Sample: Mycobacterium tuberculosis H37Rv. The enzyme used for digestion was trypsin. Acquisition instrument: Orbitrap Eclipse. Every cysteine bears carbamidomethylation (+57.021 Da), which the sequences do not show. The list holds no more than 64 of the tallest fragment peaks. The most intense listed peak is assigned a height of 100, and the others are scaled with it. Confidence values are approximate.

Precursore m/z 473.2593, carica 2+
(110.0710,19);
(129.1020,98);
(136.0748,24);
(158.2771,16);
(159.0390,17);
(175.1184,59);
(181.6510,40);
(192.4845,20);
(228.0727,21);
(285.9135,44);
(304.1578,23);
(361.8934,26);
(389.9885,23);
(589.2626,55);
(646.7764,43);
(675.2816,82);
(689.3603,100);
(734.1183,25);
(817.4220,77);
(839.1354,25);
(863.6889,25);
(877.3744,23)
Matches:
- KQGLSGAER | 0.98
Molecular formula: C38H68N14O14; Monoisotopic mass: 944.5039 Da; Cleavages seen: 4 of 8; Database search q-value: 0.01; Observed mass: 944.504 Da; Order not fixed by the main ion series: G3-A7
Annotation: y1 at 175.1184, y2 at 304.1578, y7 at 689.3603, y8 at 817.4220